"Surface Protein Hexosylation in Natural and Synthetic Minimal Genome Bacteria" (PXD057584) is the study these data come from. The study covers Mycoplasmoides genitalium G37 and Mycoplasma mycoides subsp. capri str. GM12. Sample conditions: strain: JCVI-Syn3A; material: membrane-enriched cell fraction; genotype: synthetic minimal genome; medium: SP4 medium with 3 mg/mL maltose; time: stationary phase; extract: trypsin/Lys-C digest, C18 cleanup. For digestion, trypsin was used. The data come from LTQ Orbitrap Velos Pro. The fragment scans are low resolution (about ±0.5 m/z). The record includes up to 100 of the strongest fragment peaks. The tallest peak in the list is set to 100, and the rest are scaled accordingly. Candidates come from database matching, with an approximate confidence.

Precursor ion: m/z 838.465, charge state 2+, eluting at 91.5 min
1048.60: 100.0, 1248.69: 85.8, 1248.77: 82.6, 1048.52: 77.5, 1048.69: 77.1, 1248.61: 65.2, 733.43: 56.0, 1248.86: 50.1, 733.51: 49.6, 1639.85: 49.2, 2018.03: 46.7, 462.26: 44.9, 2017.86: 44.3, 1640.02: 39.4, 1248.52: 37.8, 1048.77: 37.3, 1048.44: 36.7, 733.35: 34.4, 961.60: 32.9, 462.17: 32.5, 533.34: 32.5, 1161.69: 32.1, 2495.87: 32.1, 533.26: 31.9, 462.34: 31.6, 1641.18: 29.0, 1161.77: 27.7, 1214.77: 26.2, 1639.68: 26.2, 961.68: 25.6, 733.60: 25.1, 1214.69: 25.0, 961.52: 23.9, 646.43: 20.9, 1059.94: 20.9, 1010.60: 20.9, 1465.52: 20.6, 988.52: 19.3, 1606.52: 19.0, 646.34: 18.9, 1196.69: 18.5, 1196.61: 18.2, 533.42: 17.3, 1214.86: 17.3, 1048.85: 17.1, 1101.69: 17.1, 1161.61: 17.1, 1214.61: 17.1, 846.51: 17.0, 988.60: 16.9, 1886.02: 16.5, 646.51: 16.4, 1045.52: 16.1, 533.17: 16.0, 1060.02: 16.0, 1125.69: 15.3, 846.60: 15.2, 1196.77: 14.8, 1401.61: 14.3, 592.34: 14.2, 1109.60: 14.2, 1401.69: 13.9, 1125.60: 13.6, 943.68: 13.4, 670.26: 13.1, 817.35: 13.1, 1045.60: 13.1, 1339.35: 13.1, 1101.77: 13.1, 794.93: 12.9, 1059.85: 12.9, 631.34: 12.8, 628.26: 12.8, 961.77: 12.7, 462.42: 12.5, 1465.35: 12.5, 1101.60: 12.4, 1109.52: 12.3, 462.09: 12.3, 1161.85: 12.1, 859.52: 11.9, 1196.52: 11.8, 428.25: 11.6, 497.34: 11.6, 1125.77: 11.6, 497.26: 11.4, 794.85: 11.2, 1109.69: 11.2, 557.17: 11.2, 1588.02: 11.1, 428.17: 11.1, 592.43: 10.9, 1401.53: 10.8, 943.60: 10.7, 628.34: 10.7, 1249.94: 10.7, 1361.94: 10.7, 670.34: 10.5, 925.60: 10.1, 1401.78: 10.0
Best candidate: SVGAISLSDISLASTVR
Confidence: 99%
Modifications: none
Formula: C71H126N20O26
Cleavages seen: 11 of 16
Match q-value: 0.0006
Protein match: Translation initiation factor IF-2 (infB, Q6MTQ0)
Protein positions: 455-471
Observed mass: 1674.915 Da
Peptide ends: one end was not made by the enzyme
Peaks accounted for:
1048.60 y10
1248.69 y12
733.43 y7
462.26 y4
961.60 y9
533.34 y5
1161.69 y11
1214.77 b13
646.43 y6
1196.69 b13-H2O
846.51 y8
1125.69 b12-H2O
794.93 y16^2
628.26 b7
428.25 b5
497.34 b6-H2O
943.60 b10
1361.94 y13
925.60 b10-H2O